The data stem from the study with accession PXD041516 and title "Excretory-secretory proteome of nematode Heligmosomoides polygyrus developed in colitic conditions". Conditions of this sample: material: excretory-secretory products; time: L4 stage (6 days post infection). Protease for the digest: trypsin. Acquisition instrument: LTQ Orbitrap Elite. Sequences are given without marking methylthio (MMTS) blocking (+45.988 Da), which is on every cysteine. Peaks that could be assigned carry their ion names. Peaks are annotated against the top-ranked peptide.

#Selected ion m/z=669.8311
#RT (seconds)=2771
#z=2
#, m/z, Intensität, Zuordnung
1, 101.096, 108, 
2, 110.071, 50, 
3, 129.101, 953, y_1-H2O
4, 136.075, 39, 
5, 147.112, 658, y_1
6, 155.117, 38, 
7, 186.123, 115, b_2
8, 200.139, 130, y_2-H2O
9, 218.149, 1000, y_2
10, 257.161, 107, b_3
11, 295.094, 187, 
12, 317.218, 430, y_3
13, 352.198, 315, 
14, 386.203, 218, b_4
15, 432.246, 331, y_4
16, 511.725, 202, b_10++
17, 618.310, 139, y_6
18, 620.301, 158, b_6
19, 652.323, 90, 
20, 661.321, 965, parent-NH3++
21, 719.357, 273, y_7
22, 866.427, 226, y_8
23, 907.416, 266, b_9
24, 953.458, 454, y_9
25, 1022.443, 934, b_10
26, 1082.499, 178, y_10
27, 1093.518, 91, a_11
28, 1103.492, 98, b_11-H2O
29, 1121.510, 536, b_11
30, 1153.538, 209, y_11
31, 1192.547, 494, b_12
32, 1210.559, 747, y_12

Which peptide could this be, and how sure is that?
KGAESFTADDVAK
Chance of being right: 0.99